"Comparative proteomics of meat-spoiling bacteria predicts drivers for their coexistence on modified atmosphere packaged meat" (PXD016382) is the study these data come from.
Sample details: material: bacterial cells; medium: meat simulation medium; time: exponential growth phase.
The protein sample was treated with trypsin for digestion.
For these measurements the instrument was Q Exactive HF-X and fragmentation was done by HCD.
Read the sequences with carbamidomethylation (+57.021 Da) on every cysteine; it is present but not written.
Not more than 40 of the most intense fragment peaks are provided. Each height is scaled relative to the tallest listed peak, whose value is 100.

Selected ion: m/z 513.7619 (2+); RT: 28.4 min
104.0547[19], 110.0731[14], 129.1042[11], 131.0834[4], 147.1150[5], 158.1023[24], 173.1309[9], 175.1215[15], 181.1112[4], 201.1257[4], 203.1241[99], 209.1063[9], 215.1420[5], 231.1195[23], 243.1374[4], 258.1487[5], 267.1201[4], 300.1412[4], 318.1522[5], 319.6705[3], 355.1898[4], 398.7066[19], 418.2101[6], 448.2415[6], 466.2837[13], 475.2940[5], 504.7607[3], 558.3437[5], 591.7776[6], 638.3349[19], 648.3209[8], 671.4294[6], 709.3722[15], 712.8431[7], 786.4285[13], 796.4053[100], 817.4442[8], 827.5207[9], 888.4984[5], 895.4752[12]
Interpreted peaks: 175.1215 [y1], 466.2837 [y3], 638.3349 [y5], 319.6705 [y5^2], 709.3722 [y6], 355.1898 [y6^2], 796.4053 [y7], 398.7066 [y7^2], 895.4752 [y8], 448.2415 [y8^2], 231.1195 [b2], 318.1522 [b3], 300.1412 [b3-H2O], 203.1241 [a2], 504.7607 [p-H2O^2], 258.1487 [internal-VSA], 104.0547 [imm M]
Leading candidate: MVSAGDYKR, very high, 99%
Elemental formula: C43H71N13O14S | Theoretical neutral mass: 1025.4964 Da | Precursor mass error: +12.5 ppm | Explained intensity: 68%